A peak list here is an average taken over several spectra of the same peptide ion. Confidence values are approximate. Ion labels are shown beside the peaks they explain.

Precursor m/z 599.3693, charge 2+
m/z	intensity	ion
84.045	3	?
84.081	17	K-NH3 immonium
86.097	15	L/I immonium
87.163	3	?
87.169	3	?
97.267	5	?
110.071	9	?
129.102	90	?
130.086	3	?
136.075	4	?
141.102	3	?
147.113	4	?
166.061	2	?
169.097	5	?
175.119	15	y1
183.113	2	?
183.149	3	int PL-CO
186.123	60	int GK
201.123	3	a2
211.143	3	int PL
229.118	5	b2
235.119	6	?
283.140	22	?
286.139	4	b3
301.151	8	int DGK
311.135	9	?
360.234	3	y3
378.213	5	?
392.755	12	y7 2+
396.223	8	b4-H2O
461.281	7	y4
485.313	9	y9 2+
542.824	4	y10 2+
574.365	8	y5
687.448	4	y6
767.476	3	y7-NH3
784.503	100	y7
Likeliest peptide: LDGKPLLTGKR
Confidence: 99%
Could also be: none close
Monoisotopic mass: 1196.7241 Da
Explained intensity: 62%
Backbone bonds with an ion: 9 of 10
Order not fixed by the main ion series: G9-K10

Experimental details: Biological source: Escherichia coli. Fragmentation method: HCD.